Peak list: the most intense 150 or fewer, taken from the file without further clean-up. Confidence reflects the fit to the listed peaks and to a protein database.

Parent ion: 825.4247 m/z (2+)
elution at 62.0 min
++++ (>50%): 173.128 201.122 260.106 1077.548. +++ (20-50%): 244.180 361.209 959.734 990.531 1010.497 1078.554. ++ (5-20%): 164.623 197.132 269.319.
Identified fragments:
173.128 a(2)
201.122 b(2)
260.106 int(MQ)
361.209 y(3)
1077.548 y(10)
1078.554 y(10) iso1
Best hit: TVMQLSGTQTIEDVK
Confidence: 60%
Not ruled out: another sequence or form (prob. 40%)
Neutral mass: 1648.835 Da

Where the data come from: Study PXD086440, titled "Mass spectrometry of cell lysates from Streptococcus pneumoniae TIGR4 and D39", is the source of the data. Organisms in this study: Streptococcus pneumoniae TIGR4 and Streptococcus pneumoniae D39. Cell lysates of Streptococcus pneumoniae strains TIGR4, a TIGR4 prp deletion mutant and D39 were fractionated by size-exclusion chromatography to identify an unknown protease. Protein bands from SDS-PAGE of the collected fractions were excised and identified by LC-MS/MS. Digested with trypsin. Mass spectrometer: Q Exactive HF.